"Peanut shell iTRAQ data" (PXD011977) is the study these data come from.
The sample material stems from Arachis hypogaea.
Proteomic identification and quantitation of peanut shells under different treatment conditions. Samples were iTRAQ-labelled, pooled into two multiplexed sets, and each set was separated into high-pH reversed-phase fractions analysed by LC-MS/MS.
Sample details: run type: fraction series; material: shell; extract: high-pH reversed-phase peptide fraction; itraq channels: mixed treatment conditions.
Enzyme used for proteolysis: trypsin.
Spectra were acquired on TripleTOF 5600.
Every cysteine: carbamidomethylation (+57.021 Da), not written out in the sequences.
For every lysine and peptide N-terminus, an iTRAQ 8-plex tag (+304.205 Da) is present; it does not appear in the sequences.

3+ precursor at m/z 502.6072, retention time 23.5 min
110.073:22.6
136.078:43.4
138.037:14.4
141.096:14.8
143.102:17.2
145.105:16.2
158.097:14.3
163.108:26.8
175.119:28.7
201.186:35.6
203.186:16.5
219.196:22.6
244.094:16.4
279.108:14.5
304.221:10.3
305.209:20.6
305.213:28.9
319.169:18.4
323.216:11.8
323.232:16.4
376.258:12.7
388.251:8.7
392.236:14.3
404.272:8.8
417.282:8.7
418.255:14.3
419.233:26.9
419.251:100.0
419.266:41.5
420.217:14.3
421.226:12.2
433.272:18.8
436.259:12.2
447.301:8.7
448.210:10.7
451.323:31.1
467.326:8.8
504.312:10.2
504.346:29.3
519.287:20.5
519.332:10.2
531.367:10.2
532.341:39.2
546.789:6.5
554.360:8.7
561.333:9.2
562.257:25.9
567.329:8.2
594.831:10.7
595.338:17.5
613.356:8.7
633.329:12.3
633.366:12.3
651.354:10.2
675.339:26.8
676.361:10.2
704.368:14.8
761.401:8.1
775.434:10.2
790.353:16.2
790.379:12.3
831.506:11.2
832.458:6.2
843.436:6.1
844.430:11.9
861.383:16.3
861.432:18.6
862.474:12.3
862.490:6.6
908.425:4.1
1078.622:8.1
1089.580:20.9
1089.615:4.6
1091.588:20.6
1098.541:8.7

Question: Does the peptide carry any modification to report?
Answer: No, there is none to report.

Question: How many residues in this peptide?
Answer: 11 residues in total.

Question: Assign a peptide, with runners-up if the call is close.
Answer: NILADINEGSR - 99%

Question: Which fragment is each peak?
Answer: 175.119 -> y1, 319.169 -> y3, 448.210 -> y4, 562.257 -> y5, 675.339 -> y6, 790.379 -> y7, 861.383 -> y8, 419.251 -> b1, 532.341 -> b2, 831.506 -> b5, 158.097 -> y1-17, 504.346 -> a2, 305.213 -> cleaved tag